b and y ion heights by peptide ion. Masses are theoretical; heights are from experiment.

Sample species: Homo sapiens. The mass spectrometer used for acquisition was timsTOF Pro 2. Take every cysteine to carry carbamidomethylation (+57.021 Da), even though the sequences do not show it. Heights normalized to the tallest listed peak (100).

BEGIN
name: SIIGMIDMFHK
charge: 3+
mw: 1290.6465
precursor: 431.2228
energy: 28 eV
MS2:
mz:284.172 ab:66 <y2+>
mz:562.281 ab:97 <y4+>
mz:677.308 ab:100 <y5+>
mz:790.392 ab:58 <y6+>
mz:921.432 ab:48 <y7+>
mz:978.454 ab:86 <y8+>
END

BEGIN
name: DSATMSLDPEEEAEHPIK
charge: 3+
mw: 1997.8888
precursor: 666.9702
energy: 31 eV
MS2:
mz:274.103 ab:60 <b3+>
mz:357.250 ab:8 <y3+>
mz:375.151 ab:41 <b4+>
mz:476.740 ab:55 <y8++>
mz:494.309 ab:63 <y4+>
mz:589.788 ab:43 <y10++>
mz:593.224 ab:100 <b6+>
mz:623.351 ab:12 <y5+>
mz:647.302 ab:45 <y11++>
mz:694.388 ab:45 <y6+>
mz:703.844 ab:52 <y12++>
mz:747.360 ab:61 <y13++>
mz:812.880 ab:54 <y14++>
mz:823.431 ab:25 <y7+>
mz:863.404 ab:53 <y15++>
mz:898.922 ab:81 <y16++>
mz:952.473 ab:64 <y8+>
mz:1081.516 ab:7 <y9+>
mz:1178.569 ab:26 <y10+>
mz:1293.596 ab:36 <y11+>
END

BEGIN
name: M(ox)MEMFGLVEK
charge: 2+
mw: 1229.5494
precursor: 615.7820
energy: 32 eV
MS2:
mz:276.155 ab:34 <y2+>
mz:279.083 ab:34 <b2+>
mz:375.224 ab:17 <y3+>
mz:408.126 ab:59 <b3+>
mz:488.308 ab:45 <y4+>
mz:539.166 ab:34 <b4+>
mz:545.329 ab:100 <y5+>
mz:692.398 ab:55 <y6+>
mz:743.256 ab:15 <b6+>
mz:823.438 ab:31 <y7+>
mz:952.481 ab:70 <y8+>
mz:955.409 ab:23 <b8+>
mz:1083.521 ab:17 <y9+>
mz:1084.451 ab:37 <b9+>
END

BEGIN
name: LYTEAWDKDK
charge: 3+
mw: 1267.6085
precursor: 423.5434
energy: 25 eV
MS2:
mz:253.134 ab:59 <y4++>
mz:390.235 ab:39 <y3+>
mz:496.738 ab:86 <y8++>
mz:505.262 ab:48 <y4+>
mz:578.269 ab:79 <y9++>
mz:578.282 ab:66 <b5+>
mz:691.341 ab:100 <y5+>
mz:762.378 ab:73 <y6+>
mz:891.421 ab:63 <y7+>
mz:992.468 ab:40 <y8+>
END

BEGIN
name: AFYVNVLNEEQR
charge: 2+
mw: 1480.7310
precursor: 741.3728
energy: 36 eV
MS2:
mz:303.178 ab:25 <y2+>
mz:382.176 ab:27 <b3+>
mz:432.220 ab:14 <y3+>
mz:481.245 ab:26 <b4+>
mz:561.263 ab:20 <y4+>
mz:595.287 ab:15 <b5+>
mz:675.306 ab:27 <y5+>
mz:694.356 ab:6 <b6+>
mz:788.390 ab:91 <y6+>
mz:807.440 ab:12 <b7+>
mz:887.458 ab:23 <y7+>
mz:1001.501 ab:100 <y8+>
mz:1100.569 ab:23 <y9+>
mz:1263.633 ab:8 <y10+>
END

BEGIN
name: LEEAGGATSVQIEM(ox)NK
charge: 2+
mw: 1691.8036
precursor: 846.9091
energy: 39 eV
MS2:
mz:243.134 ab:83 <b2+>
mz:261.156 ab:67 <y2+>
mz:372.177 ab:91 <b3+>
mz:408.191 ab:91 <y3+>
mz:500.235 ab:67 <b5+>
mz:537.234 ab:41 <y4+>
mz:557.257 ab:100 <b6+>
mz:628.294 ab:83 <b7+>
mz:650.318 ab:12 <y5+>
mz:729.341 ab:91 <b8+>
mz:778.376 ab:53 <y6+>
mz:964.477 ab:51 <y8+>
mz:1043.500 ab:81 <b11+>
mz:1065.525 ab:100 <y9+>
mz:1136.562 ab:40 <y10+>
mz:1193.583 ab:66 <y11+>
mz:1250.604 ab:49 <y12+>
mz:1321.642 ab:26 <y13+>
END

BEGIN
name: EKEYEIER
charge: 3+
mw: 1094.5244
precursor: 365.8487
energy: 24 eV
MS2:
mz:304.162 ab:52 <y2+>
mz:355.179 ab:77 <y5++>
mz:387.187 ab:32 <b3+>
mz:417.246 ab:59 <y3+>
mz:483.748 ab:70 <y7++>
mz:546.288 ab:51 <y4+>
mz:550.251 ab:100 <b4+>
mz:679.293 ab:27 <b5+>
mz:838.394 ab:50 <y6+>
END

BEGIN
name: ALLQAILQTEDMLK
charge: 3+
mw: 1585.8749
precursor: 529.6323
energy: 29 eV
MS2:
mz:391.237 ab:43 <y3+>
mz:497.308 ab:69 <b5+>
mz:506.264 ab:88 <y4+>
mz:610.392 ab:64 <b6+>
mz:635.307 ab:40 <y5+>
mz:723.476 ab:39 <b7+>
mz:736.355 ab:100 <y6+>
mz:864.413 ab:15 <y7+>
mz:977.497 ab:50 <y8+>
mz:1161.618 ab:25 <y10+>
END

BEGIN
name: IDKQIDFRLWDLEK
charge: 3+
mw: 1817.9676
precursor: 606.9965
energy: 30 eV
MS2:
mz:389.239 ab:65 <y3+>
mz:504.266 ab:38 <y4+>
mz:553.803 ab:100 <y8++>
mz:667.859 ab:9 <y10++>
mz:690.346 ab:41 <y5+>
mz:713.383 ab:27 <b6+>
mz:795.936 ab:32 <y12++>
mz:803.430 ab:34 <y6+>
mz:853.449 ab:55 <y13++>
mz:1334.710 ab:20 <y10+>
END

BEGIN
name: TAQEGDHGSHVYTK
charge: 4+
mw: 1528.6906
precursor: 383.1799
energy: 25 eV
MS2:
mz:248.160 ab:41 <y2+>
mz:324.179 ab:87 <y5++>
mz:396.206 ab:54 <y7++>
mz:411.224 ab:83 <y3+>
mz:464.735 ab:100 <y8++>
mz:487.215 ab:62 <b5+>
mz:510.292 ab:60 <y4+>
mz:550.760 ab:37 <y10++>
mz:615.281 ab:80 <y11++>
mz:647.351 ab:31 <y5+>
mz:734.383 ab:77 <y6+>
mz:791.405 ab:58 <y7+>
mz:928.464 ab:43 <y8+>
mz:1020.413 ab:49 <b10+>
END

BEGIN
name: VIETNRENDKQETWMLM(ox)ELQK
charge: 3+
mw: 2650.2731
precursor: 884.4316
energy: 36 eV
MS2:
mz:598.296 ab:52 <y9++>
mz:664.333 ab:24 <y5+>
mz:726.847 ab:98 <y11++>
mz:728.855 ab:98 <b12++>
mz:777.417 ab:62 <y6+>
mz:872.418 ab:100 <b14++>
mz:937.939 ab:58 <b15++>
mz:956.480 ab:78 <b8+>
mz:994.481 ab:72 <b16++>
mz:1094.537 ab:48 <y8+>
mz:1132.520 ab:81 <b18++>
mz:1189.062 ab:42 <b19++>
mz:1220.068 ab:42 <y19++>
mz:1324.628 ab:37 <y10+>
END

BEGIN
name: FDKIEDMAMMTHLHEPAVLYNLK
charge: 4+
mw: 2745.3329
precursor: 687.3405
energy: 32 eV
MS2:
mz:374.240 ab:63 <y3+>
mz:374.679 ab:17 <b6++>
mz:391.198 ab:29 <b3+>
mz:459.276 ab:71 <y8++>
mz:504.282 ab:47 <b4+>
mz:537.303 ab:32 <y4+>
mz:541.238 ab:67 <b9++>
mz:633.324 ab:36 <b5+>
mz:648.869 ab:56 <y11++>
mz:650.387 ab:75 <y5+>
mz:748.351 ab:100 <b6+>
mz:749.456 ab:47 <y6+>
mz:767.922 ab:54 <y13++>
mz:782.354 ab:53 <b13++>
mz:820.493 ab:39 <y7+>
mz:833.443 ab:23 <y14++>
mz:850.883 ab:43 <b14++>
mz:879.392 ab:72 <b7+>
mz:898.963 ab:77 <y15++>
mz:915.405 ab:71 <b15++>
mz:917.545 ab:43 <y8+>
mz:934.482 ab:80 <y16++>
mz:950.429 ab:56 <b8+>
mz:1046.588 ab:41 <y9+>
mz:1105.526 ab:54 <b19++>
mz:1122.036 ab:38 <y19++>
mz:1212.510 ab:53 <b10+>
END

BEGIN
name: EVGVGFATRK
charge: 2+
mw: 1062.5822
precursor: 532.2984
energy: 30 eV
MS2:
mz:286.140 ab:24 <b3+>
mz:404.262 ab:20 <y3+>
mz:442.230 ab:6 <b5+>
mz:475.299 ab:19 <y4+>
mz:622.367 ab:29 <y5+>
mz:679.389 ab:100 <y6+>
mz:778.457 ab:32 <y7+>
mz:835.478 ab:100 <y8+>
mz:917.484 ab:12 <b9+>
mz:934.547 ab:16 <y9+>
END